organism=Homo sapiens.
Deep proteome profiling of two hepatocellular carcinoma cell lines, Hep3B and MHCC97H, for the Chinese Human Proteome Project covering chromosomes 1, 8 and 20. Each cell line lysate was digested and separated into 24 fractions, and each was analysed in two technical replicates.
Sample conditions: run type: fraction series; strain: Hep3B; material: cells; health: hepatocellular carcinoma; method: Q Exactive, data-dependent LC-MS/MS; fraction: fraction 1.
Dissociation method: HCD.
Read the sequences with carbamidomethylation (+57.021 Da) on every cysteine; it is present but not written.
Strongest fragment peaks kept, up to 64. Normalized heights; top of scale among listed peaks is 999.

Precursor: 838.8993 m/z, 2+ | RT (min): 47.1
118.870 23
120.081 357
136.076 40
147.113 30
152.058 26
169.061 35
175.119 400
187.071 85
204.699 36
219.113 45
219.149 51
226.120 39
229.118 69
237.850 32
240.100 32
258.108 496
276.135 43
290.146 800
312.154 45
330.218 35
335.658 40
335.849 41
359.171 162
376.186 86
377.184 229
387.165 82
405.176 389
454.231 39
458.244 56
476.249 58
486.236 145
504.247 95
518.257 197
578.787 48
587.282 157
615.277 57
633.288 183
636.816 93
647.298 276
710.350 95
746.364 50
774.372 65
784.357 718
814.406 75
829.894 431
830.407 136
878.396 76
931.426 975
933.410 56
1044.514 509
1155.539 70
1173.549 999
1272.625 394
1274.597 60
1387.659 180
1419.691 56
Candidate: EGAFVELFHEIDDR
Certainty: 0.99
Competing matches: none close
Modified residues: none | Error: -0.1 ppm | Intensity explained: 88% | Protein match: Phospholipid-transporting ATPase ABCA1 (ABCA1, O95477) | Residues: 1215-1228 | Taxon: Homo sapiens
Identified fragments: 1173.549 y(9), 931.426 y(7), 290.146 y(2), 784.357 y(6), 1044.514 y(8), 258.108 b(3), 829.894 precursor-H2O^2, 175.119 y(1), 1272.625 b(11), 405.176 b(4), 120.081 imm. F, 647.298 y(5), 377.184 a(4), 518.257 y(4), 633.288 b(6), 1387.659 b(12), 587.282 y(9)^2, 486.236 b(5)-H2O, 710.350 y(11)^2, 504.247 b(5), 636.816 b(11)^2, 376.186 internal FVE, 187.071 b(2), 387.165 b(4)-H2O, 1155.539 y(9)-H2O, 229.118 internal VE, 774.372 y(13)^2, 476.249 a(5), 615.277 b(6)-H2O, 1419.691 y(11), 219.113 internal AF, 276.135 internal GAF, 169.061 b(2)-H2O, 240.100 b(3)-H2O